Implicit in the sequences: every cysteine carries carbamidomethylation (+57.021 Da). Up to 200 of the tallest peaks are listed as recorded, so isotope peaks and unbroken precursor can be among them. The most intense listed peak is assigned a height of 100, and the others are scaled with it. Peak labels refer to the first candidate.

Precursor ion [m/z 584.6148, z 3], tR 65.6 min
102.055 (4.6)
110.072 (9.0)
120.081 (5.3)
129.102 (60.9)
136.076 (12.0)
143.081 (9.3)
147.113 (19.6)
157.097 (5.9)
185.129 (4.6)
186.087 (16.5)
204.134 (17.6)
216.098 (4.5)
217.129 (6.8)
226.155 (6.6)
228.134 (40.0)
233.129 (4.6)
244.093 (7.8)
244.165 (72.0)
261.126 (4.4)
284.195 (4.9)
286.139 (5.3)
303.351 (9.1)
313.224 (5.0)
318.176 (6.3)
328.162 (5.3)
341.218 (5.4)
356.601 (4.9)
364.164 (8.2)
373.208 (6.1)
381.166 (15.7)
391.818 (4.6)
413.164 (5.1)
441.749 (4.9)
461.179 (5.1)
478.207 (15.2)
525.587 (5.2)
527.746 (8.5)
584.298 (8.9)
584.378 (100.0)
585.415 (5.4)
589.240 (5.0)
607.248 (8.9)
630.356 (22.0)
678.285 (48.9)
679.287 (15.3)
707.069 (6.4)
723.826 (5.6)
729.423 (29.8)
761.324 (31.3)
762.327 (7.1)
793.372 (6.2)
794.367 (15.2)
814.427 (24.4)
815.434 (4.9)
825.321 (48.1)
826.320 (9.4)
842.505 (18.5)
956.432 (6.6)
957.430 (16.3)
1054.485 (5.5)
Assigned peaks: E immonium = 102.055, y1-H2O = 129.102, y1 = 147.113, y2 = 204.134, y3 = 364.164, y7-CH4SO++ = 381.166, y7++ = 413.164, y4-NH3 = 461.179, y4 = 478.207, y5-H2O = 589.240, y5 = 607.248, y6 = 678.285, y6 isotope = 679.287, y7-CH4SO = 761.324, y7-CH4SO isotope = 762.327, b7 = 814.427, b7 isotope = 815.434, y7 = 825.321, y7 isotope = 826.320
Leading candidate: LKDTLNEIM[+15.9949]AENCGK
How sure: very high, 99%
Formula: C71H122N20O27S2; Intensity explained: 40%; Backbone bonds with an ion: 8 of 14; Stretches of unproven order: L1-E7

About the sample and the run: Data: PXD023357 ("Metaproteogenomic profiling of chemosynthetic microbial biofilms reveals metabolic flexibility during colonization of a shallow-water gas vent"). Conditions of this sample: organism: microbial mat metagenome (Epsilon- and Gammaproteobacteria); material: filamentous microbial biofilm; setting: shallow-water marine gas vent, about 3 m depth; extract: total protein, Laemmli buffer and urea, in-gel trypsin digest; method: label-free nanoLC-MS/MS, C18, Q Exactive HF, data-dependent acquisition. Proteins were digested with trypsin.